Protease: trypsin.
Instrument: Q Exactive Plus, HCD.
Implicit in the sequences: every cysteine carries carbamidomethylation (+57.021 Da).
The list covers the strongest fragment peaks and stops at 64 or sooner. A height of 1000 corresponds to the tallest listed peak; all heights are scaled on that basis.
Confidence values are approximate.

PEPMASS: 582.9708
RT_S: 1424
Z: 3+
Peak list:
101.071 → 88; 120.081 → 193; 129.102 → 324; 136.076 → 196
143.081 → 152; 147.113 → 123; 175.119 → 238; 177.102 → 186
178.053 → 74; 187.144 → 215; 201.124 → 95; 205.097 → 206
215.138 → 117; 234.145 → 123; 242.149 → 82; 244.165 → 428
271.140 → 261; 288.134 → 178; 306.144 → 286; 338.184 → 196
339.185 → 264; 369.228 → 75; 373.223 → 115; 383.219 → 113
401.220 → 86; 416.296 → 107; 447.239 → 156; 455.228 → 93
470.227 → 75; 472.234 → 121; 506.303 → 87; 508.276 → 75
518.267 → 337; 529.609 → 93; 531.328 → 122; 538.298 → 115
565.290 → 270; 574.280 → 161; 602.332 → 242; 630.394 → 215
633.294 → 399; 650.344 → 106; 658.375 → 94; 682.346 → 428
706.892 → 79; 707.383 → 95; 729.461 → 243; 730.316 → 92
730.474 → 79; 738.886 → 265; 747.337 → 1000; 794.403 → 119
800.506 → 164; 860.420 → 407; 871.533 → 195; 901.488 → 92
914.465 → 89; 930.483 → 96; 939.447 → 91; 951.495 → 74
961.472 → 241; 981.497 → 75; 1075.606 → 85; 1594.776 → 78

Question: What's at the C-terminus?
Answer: The residue is arginine (R).

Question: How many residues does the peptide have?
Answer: Peptide length = 17 residues.

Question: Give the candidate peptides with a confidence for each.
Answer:
  AAQLCGAGM(+15.99)AAVVDKIR - 0.99

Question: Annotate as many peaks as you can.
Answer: y_1 (175.12); y_3 (416.30); y_4 (531.33); y_5 (630.39); y_6 (729.46); y_7 (800.51); y_8 (871.53); y_10 (1075.61); y_10 2+ (538.30); y_12 2+ (602.33); y_13 2+ (682.35); y_14 2+ (738.89); b_2 (143.08); b_3 (271.14); y_10-CH4SO 2+ (506.30); y_13-CH4SO 2+ (650.34); y_14-CH4SO 2+ (706.89); y_15-NH3 2+ (794.40); internal AAV (242.15); immonium Q (101.07)

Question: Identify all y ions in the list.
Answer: y1, y3, y4, y5, y6, y7, y8, y10, y12, y13 and y14.

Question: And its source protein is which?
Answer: Hexokinase-1 (HK1, P19367), residues 830 to 846.

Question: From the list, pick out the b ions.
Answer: b2 and b3.